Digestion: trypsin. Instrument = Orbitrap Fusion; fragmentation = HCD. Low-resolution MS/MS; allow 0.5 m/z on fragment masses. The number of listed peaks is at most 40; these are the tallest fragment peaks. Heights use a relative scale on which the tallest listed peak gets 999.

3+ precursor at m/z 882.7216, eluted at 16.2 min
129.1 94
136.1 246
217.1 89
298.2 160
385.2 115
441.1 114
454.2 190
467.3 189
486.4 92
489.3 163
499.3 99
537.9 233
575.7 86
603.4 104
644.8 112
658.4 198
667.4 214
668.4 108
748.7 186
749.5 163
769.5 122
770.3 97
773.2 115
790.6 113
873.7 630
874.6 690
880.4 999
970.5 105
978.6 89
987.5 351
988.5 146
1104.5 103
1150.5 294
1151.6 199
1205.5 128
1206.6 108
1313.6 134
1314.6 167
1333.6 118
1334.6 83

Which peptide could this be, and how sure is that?
SEYDRTQPPMQYYNSQGDTTHK
Conf.: firm, 99%
Close rivals: none found

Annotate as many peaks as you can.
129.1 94 y1-H2O
136.1 246 immonium Y
217.1 89 b2
298.2 160 none
385.2 115 y3
441.1 114 none
454.2 190 none
467.3 189 none
486.4 92 y4
489.3 163 b8++
499.3 99 none
537.9 233 b9++
575.7 86 none
603.4 104 b10++
644.8 112 none
658.4 198 y6
667.4 214 b11++
668.4 108 none
748.7 186 b12++
749.5 163 none
769.5 122 none
770.3 97 none
773.2 115 none
790.6 113 none
873.7 630 none
874.6 690 none
880.4 999 b7
970.5 105 y9-NH3
978.6 89 none
987.5 351 y9
988.5 146 y9 13C
1104.5 103 none
1150.5 294 y10
1151.6 199 y10 13C
1205.5 128 b10
1206.6 108 b10 13C
1313.6 134 y11
1314.6 167 none
1333.6 118 b11
1334.6 83 b11 13C

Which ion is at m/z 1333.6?
m/z 1333.6 corresponds to b11, i.e. the first 11 residues (SEYDRTQPPMQ), charge 1+.

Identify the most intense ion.
The ion at m/z 880.4 is b7, corresponding to the first 7 residues (SEYDRTQ), charge 1+.